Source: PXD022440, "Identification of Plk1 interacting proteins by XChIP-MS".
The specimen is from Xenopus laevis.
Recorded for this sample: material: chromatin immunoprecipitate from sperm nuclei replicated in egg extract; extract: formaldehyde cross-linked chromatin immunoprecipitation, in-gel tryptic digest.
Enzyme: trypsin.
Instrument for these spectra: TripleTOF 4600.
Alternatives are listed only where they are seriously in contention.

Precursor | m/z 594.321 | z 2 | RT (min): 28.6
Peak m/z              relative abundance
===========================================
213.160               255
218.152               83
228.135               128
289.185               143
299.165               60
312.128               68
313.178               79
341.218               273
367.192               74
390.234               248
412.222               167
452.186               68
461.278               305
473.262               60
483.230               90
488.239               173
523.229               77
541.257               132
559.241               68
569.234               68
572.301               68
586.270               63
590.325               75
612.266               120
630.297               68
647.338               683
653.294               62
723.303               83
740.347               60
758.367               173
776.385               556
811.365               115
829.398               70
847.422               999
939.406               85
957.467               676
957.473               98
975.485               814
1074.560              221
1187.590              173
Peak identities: [(213.160, "b2"), (218.152, "y2"), (228.135, "internal-VQ"), (289.185, "y3"), (341.218, "b3"), (390.234, "y4"), (461.278, "y5"), (488.239, "y10(2+)"), (572.301, "y6-H2O"), (590.325, "y6"), (647.338, "y7"), (758.367, "y8-H2O"), (776.385, "y8"), (829.398, "y9-H2O"), (847.422, "y9"), (957.467, "y10-H2O"), (975.485, "y10"), (1074.560, "y11")]
Potential peptides:
1) IVQAEGEATAAK 0.99
Elemental formula: C50H86N14O19; Share of listed intensity explained: 75%; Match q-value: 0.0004; Precursor neutral mass: 1186.627 Da